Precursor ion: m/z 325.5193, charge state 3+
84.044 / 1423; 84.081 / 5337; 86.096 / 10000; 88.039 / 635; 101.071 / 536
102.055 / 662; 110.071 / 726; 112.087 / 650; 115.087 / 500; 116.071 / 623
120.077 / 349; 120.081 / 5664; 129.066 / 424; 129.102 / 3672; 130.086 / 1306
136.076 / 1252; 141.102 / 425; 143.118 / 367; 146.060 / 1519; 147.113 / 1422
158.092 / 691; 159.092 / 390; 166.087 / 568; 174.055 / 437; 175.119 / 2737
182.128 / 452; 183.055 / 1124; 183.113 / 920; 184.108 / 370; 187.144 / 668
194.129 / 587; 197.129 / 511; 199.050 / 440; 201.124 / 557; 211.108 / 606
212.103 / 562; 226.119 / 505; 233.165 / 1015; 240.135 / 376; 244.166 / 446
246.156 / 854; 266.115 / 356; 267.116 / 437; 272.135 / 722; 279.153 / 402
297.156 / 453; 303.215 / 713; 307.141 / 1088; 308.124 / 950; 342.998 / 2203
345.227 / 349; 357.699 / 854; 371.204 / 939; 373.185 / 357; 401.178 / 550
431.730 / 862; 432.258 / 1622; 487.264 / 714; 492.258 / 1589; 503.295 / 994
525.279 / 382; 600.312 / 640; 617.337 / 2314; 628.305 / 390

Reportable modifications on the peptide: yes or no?
Yes, it bears cyclisation to pyroglutamate on the N-terminus.

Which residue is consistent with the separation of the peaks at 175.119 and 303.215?
Spacing 128.096 -> lysine (K), residue mass 128.095.

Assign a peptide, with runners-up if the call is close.
(pyro)-EVNYAIKR [very strong]

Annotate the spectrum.
- 86.096: imm. L/I
- 84.081: imm. K-NH3
- 175.119: y1
- 432.258: y7++
- 84.044: a1
- 136.076: imm. Y
- 307.141: b3-H2O
- 308.124: b3-NH3
- 183.113: a2
- 303.215: y2
- 158.092: y1-NH3
- 102.055: imm. E
- 112.087: imm. R-NH3
- 211.108: b2
- 297.156: a3

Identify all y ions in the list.
y1, y2 and y7.

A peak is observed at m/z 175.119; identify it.
m/z 175.119: y1, the last residue (R), charge 1+.

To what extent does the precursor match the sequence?
The theoretical m/z is 325.5188, which gives an error of +1.6 ppm.